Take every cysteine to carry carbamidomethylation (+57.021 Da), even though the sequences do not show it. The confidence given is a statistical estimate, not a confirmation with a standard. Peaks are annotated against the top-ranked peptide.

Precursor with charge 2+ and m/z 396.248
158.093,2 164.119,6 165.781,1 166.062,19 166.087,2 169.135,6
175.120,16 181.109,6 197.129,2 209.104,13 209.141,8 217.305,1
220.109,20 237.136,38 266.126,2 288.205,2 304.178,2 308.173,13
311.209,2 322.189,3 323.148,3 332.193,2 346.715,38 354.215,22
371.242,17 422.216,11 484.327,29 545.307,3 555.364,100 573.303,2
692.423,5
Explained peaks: {"158.093": "y1-NH3", "169.135": "PV-CO internal", "175.120": "y1", "181.109": "HA-CO internal", "197.129": "PV internal", "209.104": "HA internal", "209.141": "a2", "237.136": "b2", "308.173": "b3", "322.189": "HAL internal", "346.715": "y6^2+", "354.215": "y3-NH3", "371.242": "y3", "484.327": "y4", "555.364": "y5", "692.423": "y6"}
Peptide: VHALPVR [0.99]
Modifications: none; Formula: C36H62N12O8; Calculated monoisotopic mass: 790.4814 Da; Explained intensity: 80%; Backbone bonds with an ion: 5 of 6; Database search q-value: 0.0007; Protein match: Obscurin (Obscn, A2AAJ9); Taxon: Mus musculus

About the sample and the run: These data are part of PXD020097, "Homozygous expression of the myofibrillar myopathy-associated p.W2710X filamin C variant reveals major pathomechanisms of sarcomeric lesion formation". Organism: Mus musculus. The sample: material: soleus muscle fiber sarcoplasm, laser-microdissected; extract: tryptic digest. The peptides result from digestion with trypsin. The measurements were made on Q Exactive.